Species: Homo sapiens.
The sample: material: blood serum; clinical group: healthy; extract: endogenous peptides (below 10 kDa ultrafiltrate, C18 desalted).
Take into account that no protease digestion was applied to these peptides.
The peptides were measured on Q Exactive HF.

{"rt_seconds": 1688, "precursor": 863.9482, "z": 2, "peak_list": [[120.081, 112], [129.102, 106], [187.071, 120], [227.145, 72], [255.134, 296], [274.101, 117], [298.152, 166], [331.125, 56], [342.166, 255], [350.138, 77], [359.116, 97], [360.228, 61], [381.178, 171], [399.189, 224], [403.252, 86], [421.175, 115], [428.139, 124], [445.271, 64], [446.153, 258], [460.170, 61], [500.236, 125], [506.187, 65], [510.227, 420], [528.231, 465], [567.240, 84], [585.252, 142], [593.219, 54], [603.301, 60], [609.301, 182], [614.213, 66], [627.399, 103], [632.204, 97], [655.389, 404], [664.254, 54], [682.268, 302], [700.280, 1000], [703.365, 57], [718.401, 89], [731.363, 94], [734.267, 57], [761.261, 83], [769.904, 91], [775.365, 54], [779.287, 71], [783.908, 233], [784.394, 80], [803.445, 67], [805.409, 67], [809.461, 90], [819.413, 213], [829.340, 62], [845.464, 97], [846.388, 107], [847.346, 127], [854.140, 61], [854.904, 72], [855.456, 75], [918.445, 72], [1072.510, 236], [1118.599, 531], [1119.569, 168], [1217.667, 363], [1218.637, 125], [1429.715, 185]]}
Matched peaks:
| m/z | ion |
|---|---|
| 298.152 | y3 |
| 510.227 | y5 |
| 609.301 | y6 |
| 918.445 | y9 |
| 1072.510 | y11 |
| 655.389 | b6 |
| 809.461 | b8 |
| 1118.599 | b11 |
| 1217.667 | b12 |
| 783.908 | b15^2 |
| 627.399 | a6 |
Putative IDs:
  SRQLGLPGPPDVPDHAA	high, 90%
Mods: none
Calculated monoisotopic mass: 1725.8798 Da
Precursor mass error: +1.2 ppm
Explained intensity: 28%
Cleavages seen: 6 of 16
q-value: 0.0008
Source protein: Inter-alpha-trypsin inhibitor heavy chain H4 (ITIH4, Q14624)
Protein's organism: Homo sapiens
Observed mass: 1725.882 Da
Residues whose order the peaks leave open: S1-L6, P7-G8, P9-D11, P13-D14